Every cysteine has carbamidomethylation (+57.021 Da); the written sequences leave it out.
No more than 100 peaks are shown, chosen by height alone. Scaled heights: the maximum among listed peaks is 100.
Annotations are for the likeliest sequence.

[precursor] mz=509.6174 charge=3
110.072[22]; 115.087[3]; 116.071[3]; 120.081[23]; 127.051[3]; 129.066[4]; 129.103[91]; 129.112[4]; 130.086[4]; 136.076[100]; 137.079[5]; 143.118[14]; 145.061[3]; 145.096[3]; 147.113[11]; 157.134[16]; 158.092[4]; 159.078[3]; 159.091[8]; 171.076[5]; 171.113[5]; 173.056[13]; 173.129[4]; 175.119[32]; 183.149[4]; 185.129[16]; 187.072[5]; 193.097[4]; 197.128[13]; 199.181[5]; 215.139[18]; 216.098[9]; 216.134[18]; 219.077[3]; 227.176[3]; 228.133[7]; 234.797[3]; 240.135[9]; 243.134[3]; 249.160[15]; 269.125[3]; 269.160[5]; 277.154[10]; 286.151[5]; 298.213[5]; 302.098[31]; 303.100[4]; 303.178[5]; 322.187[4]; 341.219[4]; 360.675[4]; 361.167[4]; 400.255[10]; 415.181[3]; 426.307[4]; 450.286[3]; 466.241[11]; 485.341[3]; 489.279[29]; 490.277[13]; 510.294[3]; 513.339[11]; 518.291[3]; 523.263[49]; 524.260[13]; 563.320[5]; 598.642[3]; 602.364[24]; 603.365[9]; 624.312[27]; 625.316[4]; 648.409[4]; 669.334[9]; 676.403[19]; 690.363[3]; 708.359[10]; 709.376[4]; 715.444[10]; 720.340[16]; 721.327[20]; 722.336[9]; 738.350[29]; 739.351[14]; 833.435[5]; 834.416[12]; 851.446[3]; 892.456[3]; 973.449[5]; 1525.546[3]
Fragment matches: 175.119 -> y1 +R; 303.178 -> y2 +Q; 466.241 -> y3 +Y; 523.263 -> y4 +G; 624.312 -> y5 +T; 738.350 -> y6 +N; 216.134 -> b2 +SK; 400.255 -> b4 +AI; 513.339 -> b5 +L; 676.403 -> b6 +Y; 158.092 -> y1-NH3; 286.151 -> y2-NH3; 720.340 -> y6-H2O; 721.327 -> y6-NH3; 360.675 -> y6-H2O++; 361.167 -> y6-NH3++; 833.435 -> y7-H2O; 834.416 -> y7-NH3; 269.160 -> b3-H2O; 485.341 -> a5; 648.409 -> a6; 157.134 -> int(AI-CO); 159.078 -> int(TG); 185.129 -> int(AI); 199.181 -> int(IL-CO); 216.098 -> int(NT); 227.176 -> int(IL); 228.133 -> int(LN); 249.160 -> int(LY-CO); 277.154 -> int(LY); 298.213 -> int(AIL); 426.307 -> int(KAIL); 136.076 -> immonium Y; 137.079 -> immonium Y M+1; 625.316 -> y5 M+1; 722.336 -> y6-NH3 M+1; 739.351 -> y6 M+1
Match: SKAILYLNTGYQR (prob. 99%)
PTMs: none
Error: +3.3 ppm
Cleavages seen: 10 of 12
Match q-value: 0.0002
Protein: Alpha-2-macroglobulin (A2M, Q7SIH1)
Residues the ladder does not order: S1-K2, A3-I4

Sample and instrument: The sample is from Mus musculus. Conditions of this sample: strain: GAN-KP gastric cancer cells; material: extracellular vesicles from conditioned medium. Digested with trypsin. The peptides were measured on Q Exactive.